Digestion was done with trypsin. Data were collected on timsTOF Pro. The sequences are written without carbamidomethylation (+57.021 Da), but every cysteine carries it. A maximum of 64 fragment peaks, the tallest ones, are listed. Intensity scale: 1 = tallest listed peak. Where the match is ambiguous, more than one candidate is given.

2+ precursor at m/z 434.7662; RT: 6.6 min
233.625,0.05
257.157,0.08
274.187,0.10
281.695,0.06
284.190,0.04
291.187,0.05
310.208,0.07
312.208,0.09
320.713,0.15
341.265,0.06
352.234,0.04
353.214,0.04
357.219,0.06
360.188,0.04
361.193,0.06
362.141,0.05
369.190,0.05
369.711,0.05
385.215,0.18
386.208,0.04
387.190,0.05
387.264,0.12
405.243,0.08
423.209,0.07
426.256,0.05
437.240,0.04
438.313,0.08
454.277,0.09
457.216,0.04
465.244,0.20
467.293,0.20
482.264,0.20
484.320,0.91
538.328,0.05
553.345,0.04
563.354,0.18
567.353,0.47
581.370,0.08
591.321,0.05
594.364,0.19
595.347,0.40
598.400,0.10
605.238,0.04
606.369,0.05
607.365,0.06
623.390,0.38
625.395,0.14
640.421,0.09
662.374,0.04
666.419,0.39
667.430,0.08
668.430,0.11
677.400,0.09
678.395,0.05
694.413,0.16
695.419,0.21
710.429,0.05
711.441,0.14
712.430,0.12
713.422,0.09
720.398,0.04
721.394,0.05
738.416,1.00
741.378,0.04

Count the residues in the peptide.
7 residues long.

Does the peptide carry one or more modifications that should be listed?
No reportable modification.

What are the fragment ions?
274.187  y(2)+
387.264  y(3)+
484.320  y(4)+
640.421  y(5)+
320.713  y(5)++
385.215  b(3)+
482.264  b(4)+
595.347  b(5)+
694.413  b(6)+
257.157  y(2)-NH3+
467.293  y(4)-NH3+
623.390  y(5)-NH3+
738.416  y(6)-NH3+
369.711  y(6)-NH3++
465.244  b(4)-NH3+
677.400  b(6)-NH3+
357.219  a(3)+
567.353  a(5)+
666.419  a(6)+
426.256  precursor-NH3++
310.208  PLV internal

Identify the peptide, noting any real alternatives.
LDRPLVR
ID confidence: probable, 95%
Other possibilities: none found

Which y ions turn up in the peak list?
y2, y3, y4 and y5.

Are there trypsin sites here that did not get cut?
None were missed.

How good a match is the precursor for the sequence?
By calculation the m/z is 434.7718, which means an error of -12.9 ppm.

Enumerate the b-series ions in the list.
b3, b4, b5 and b6.